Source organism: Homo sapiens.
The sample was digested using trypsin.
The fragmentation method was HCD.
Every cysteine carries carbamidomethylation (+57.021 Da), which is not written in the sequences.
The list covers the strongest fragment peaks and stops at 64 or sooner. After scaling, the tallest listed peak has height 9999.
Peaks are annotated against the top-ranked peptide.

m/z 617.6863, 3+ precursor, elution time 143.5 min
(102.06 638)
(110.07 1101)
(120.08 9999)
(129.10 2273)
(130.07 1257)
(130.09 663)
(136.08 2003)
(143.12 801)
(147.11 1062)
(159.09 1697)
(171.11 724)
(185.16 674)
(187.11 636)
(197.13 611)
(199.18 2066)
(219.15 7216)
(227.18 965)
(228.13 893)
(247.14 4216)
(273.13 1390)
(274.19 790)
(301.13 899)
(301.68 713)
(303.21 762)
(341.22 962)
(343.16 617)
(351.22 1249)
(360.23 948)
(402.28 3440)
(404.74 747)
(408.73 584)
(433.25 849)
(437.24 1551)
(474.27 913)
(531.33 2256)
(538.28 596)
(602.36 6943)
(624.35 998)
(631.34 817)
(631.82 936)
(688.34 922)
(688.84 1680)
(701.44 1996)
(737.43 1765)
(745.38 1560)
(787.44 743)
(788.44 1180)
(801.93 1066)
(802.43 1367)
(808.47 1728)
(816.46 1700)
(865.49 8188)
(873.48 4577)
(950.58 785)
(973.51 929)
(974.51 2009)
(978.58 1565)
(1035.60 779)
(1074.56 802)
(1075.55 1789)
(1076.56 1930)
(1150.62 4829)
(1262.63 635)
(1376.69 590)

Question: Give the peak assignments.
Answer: 102.06 Imm-E, 129.10 y1-H2O, 130.09 y1-NH3, 143.12 GL-CO internal, 147.11 y1, 171.11 GL internal, 187.11 SV internal, 197.13 a2, 228.13 GLG internal, 301.68 y5^2, 303.21 y2, 343.16 GLGD internal, 351.22 y6^2, 402.28 y3, 404.74 b8^2, 408.73 y7^2, 433.25 b9^2, 437.24 y8^2, 531.33 y4, 602.36 y5, 624.35 b6, 701.44 y6, 737.43 b7, 808.47 b8, 816.46 y7, 865.49 b9, 873.48 y8, 950.58 a10, 978.58 b10, 1035.60 b11, 1150.62 b12

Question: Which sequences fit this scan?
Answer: [Gln->pyro-Glu]-QISVRGLAGLGDVAEVRK 99%
Probably co-isolated: FVLINWTGEGVNDVRK (3+, m/z 616.33): 247.14 b2, 360.23 b3, 787.44 y7, 973.51 y9, 1074.56 y10